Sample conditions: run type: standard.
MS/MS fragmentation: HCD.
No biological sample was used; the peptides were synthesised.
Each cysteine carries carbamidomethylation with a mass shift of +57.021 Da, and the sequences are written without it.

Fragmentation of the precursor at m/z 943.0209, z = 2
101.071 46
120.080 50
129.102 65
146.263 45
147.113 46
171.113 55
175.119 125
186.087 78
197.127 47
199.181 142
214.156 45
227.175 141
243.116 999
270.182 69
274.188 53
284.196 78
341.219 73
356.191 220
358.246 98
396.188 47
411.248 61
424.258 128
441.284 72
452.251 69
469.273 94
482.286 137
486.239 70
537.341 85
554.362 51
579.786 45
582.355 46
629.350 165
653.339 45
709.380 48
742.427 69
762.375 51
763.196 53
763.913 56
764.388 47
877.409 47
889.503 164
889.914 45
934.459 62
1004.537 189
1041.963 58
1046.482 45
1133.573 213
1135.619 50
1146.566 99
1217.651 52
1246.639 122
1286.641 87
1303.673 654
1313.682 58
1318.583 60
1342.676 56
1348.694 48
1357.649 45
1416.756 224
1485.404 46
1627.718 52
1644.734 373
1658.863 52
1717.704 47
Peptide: LLGGQIGLEDFIFAHVR
ID confidence: 99%
Modifications: none
Formula: C88H137N23O23
Monoisotopic mass: 1884.0258 Da
Matched intensity: 53%
Cleavages seen: 15 of 16
Fragment annotation: 1303.673 -> y11; 1416.756 -> y12; 356.191 -> internal-LGGQ; 1133.573 -> y9; 1004.537 -> y8; 629.350 -> y5; 889.503 -> y7; 199.181 -> a2; 227.175 -> b2; 482.286 -> y4; 175.119 -> y1; 1246.639 -> y10; 469.273 -> b5; 1286.641 -> y11-NH3; 284.196 -> b3; 186.087 -> internal-GQ; 341.219 -> b4; 441.284 -> a5; 452.251 -> b5-NH3; 742.427 -> y6; 411.248 -> y3; 763.913 -> y13-H2O++; 171.113 -> internal-LG; 274.188 -> y2; 1658.863 -> y15; 554.362 -> a6; 120.080 -> Imm-F; 764.388 -> y13-NH3++; 101.071 -> Imm-Q; 582.355 -> b6